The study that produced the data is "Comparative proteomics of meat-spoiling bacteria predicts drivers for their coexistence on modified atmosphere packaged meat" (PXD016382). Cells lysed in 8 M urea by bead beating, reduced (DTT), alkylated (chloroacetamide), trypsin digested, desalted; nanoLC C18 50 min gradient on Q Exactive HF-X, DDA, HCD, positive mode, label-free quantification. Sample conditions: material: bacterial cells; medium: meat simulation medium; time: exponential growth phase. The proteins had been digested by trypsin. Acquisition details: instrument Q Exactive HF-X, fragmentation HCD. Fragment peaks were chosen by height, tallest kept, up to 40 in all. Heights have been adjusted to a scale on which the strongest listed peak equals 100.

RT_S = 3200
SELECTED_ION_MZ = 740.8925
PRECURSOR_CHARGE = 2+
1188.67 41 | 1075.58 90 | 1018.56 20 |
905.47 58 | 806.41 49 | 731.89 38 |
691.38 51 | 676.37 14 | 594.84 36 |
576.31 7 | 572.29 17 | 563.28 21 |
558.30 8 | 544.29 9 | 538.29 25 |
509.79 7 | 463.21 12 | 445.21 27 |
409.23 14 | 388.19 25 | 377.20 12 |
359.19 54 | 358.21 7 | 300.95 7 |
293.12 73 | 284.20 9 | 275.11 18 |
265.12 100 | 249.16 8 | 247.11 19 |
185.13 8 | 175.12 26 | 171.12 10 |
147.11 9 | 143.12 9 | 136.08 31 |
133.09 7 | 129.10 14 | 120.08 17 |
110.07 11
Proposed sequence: EYLGLVDKWW[+15.9949]R
ID confidence: 85%
Modified residues: oxidation on W10
Chemical formula: C71H101N17O18
Calculated monoisotopic mass: 1479.7510 Da
Precursor error: +13.1 ppm
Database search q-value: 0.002
Observed mass: 1479.770 Da
Stretches of unproven order: none
Assignments:
immonium Y	136.08
internal-LG-28	143.12
internal-LG	171.12
y(1)	175.12
a(2)	265.12
b(2)-18	275.11
internal-LGL	284.20
b(2)	293.12
y(2)-18	359.19
y(2)	377.20
b(3)-18	388.19
b(4)-18	445.21
y(7)^2	509.79
y(8)^2	538.29
b(5)-18	558.30
y(3)	563.28
b(5)	576.31
y(9)^2	594.84
y(10)^2	676.37
y(4)	691.38
parent-18^2	731.89
y(5)	806.41
y(6)	905.47
y(7)	1018.56
y(8)	1075.58
y(9)	1188.67